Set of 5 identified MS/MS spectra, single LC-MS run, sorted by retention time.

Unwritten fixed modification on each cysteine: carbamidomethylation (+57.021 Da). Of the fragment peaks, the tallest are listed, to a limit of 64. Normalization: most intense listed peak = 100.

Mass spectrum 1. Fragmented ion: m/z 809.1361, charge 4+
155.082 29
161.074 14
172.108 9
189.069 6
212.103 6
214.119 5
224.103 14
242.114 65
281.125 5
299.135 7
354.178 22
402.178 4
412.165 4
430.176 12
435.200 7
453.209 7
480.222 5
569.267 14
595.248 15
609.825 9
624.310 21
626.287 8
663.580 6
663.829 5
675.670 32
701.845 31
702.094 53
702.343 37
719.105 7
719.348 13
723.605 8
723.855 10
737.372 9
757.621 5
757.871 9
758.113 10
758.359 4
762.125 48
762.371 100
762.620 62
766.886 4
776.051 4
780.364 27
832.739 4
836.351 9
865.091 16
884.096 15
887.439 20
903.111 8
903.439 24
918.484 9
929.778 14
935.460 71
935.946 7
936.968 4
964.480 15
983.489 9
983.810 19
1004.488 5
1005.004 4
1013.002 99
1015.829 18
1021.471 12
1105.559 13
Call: GMPGSPGGPGNDGKPGPPGSQGESGRPGPPGPSGPR (confidence 90%)
Mass error: +2.6 ppm
Residues the ladder does not order: G1-M2, G4-S5, G10-D12, G13-K14, P18-S20, Q21-E23, S24-R26, P27-R36
Identified fragments:
mz,ion
161.07,a2
189.07,b2
212.10,internal PGG
224.10,internal PGS-H2O
242.11,internal PGS
299.14,internal GSPG
412.17,b5-H2O
430.18,b5
453.21,internal PGSPGG
480.22,internal PGGPGN
569.27,internal PGNDGK
609.83,y13++
624.31,y20+++
675.67,y22+++
737.37,y24+++
757.87,y16-H2O++
758.36,y16-NH3++
762.13,y34++++
762.37,y34++++ isotope
762.62,y34++++ 2nd isotope
766.89,y16++
832.74,y27+++
865.09,y28+++
884.10,y29+++
887.44,y19++
903.11,y30+++
903.44,y30+++ isotope
918.48,y10
935.46,y31+++
964.48,y21++
983.49,y33+++
1004.49,y22-NH3++
1013.00,y22++
1015.83,y34+++
1105.56,y24++

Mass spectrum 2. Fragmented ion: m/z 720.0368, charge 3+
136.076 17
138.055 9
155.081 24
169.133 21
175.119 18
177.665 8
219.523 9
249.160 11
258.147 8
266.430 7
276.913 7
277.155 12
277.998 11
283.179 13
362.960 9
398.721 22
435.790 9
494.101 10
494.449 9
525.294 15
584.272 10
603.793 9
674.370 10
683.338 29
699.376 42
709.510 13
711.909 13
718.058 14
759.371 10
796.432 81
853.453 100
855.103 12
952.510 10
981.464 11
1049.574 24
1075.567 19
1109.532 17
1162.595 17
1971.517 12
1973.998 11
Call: GAPGKDGEVGPSGPVGPPGLAGER (confidence 90%)
Mass error: +3.3 ppm
Residues the ladder does not order: G1-G13, P18-E23
Identified fragments:
mz,ion
155.08,internal PG
175.12,y1
283.18,internal PGK
398.72,y8++
525.29,y11++
584.27,internal PGKDGE
603.79,b14++
699.38,y7
796.43,y8
853.45,y9
952.51,y10
1049.57,y11
1109.53,b13

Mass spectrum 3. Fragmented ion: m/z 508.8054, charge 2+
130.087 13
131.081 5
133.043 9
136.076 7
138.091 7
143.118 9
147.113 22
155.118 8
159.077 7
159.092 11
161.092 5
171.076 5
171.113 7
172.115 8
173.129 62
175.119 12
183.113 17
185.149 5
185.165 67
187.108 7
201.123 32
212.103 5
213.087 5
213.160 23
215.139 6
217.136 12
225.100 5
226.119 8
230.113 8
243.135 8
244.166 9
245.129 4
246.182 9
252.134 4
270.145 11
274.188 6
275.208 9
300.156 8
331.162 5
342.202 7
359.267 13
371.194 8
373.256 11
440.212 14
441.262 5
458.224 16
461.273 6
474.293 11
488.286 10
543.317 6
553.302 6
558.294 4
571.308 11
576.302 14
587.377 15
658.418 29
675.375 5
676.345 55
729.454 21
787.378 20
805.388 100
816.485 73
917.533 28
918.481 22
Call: VTSAALDLVK (confidence 99%)
Mass error: +4.8 ppm
Residues the ladder does not order: none
Identified fragments:
mz,ion
130.09,y1-NH3
147.11,y1
173.13,a2
183.11,b2-H2O
201.12,b2
212.10,internal SAA-H2O
230.11,internal SAA
246.18,y2
270.15,b3-H2O
300.16,internal ALD
331.16,internal TSAA
359.27,y3
371.19,internal AALD
474.29,y4
543.32,b6
587.38,y5
658.42,y6
729.45,y7
816.49,y8
917.53,y9
Likely also present: VLEGMDVVR (2+), giving y1 175.12, b2 213.16, y2 274.19, b3 342.20, y3 373.26, y4 488.29, y6 676.35, y7 805.39

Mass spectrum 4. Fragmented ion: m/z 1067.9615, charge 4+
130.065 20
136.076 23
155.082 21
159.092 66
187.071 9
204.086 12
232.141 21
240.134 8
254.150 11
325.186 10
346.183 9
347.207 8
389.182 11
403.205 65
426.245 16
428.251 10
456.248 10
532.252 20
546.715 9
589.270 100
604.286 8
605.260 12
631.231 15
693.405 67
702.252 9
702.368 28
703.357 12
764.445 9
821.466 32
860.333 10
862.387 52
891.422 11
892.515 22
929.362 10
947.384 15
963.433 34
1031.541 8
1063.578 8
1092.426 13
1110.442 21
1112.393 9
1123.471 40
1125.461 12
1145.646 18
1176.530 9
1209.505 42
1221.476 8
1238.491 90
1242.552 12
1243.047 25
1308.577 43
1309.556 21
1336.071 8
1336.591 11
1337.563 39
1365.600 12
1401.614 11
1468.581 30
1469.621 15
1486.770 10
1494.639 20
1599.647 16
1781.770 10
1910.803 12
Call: CFDHAAGTSYVVGETWEKPYQGWMMVDCTCLGEGNGR (confidence 99%)
Mass error: +5.0 ppm
Residues the ladder does not order: C1-A5, A6-T8, T15-W16, K18-G22, C30-L31, G36-R37
Identified fragments:
mz,ion
136.08,immonium Y
159.09,immonium W
187.07,internal GE
232.14,y2
346.18,y3
389.18,internal PYQ
403.21,y4
532.25,y5
546.72,b10-H2O++
589.27,y6
605.26,b11++
631.23,b5
860.33,b8
862.39,y8
929.36,b9-H2O
947.38,b9
963.43,y9
1092.43,b10-H2O
1110.44,b10
1123.47,y10
1209.51,b11
1221.48,y11-NH3
1238.49,y11
1242.55,b22++
1243.05,b22++ isotope
1308.58,b12
1337.56,y12
1365.60,b13
1468.58,y13
1494.64,b14
1599.65,y14
1781.77,b16
1910.80,b17

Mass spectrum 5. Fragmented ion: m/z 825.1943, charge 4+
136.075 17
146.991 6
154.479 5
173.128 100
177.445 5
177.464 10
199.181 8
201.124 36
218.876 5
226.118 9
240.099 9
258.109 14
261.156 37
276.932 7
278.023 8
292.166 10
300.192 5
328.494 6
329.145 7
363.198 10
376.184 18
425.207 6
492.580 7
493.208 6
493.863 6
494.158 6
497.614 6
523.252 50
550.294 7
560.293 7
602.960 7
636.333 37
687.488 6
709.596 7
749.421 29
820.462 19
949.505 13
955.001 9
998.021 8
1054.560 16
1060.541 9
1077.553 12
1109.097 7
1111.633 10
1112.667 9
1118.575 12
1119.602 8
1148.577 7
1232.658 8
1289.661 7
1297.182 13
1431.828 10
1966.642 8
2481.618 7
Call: SIVDYKPSLDLLEQQHQLIQEALIFDNK (confidence 90%)
Mass error: +5.7 ppm
Residues the ladder does not order: S1-I2, D4-D10, L11-Q17, N27-K28
Identified fragments:
mz,ion
136.08,immonium Y
173.13,a2
201.12,b2
240.10,internal EQ-H2O
258.11,internal EQ
261.16,y2
292.17,internal YK
300.19,b3
329.15,internal QEA
376.18,y3
523.25,y4
636.33,y5
749.42,y6
820.46,y7
949.51,y8
998.02,b17++
1054.56,b18++
1060.54,y9-NH3
1077.55,y9
1118.58,b10

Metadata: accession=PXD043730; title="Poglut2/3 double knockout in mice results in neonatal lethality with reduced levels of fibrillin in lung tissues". Species sampled: Mus musculus. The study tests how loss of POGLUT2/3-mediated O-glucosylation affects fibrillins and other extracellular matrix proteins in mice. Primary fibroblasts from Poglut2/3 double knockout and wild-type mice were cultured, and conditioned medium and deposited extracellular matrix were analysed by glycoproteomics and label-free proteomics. Proteolysis was carried out with trypsin. These are HCD spectra acquired on Q Exactive.